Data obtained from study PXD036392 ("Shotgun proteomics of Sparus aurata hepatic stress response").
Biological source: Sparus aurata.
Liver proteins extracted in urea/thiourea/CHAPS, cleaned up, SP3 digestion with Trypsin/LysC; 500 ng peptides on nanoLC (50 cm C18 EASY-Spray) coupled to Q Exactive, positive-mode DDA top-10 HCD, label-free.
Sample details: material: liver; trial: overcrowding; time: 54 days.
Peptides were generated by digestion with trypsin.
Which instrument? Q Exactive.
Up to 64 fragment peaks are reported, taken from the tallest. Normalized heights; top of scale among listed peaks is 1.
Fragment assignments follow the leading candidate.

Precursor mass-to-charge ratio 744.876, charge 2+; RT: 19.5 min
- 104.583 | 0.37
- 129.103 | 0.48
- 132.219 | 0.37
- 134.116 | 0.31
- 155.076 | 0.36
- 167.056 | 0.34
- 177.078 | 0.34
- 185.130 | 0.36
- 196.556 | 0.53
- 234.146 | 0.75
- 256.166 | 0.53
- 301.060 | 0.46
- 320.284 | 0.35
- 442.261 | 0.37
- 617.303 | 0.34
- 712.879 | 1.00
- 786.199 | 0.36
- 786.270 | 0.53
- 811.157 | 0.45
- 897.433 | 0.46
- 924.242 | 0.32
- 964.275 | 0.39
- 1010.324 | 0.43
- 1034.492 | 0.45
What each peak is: 129.10 y1-H2O; 185.13 b2; 234.15 y2; 256.17 b3; 617.30 y12^2; 712.88 parent-CH4SO^2; 897.43 y9; 1034.49 y10
Top candidate: IAAAQHSM(ox)TGSAISK (90%)
PTMs: oxidation on M8 | Monoisotopic mass: 1487.7402 Da | Matched intensity: 41% | Bonds covered: 5 of 14 | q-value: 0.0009 | Observed mass: 1487.737 Da | Order taken from the database: I1-A2, A4-Q5, S7-I13, S14-K15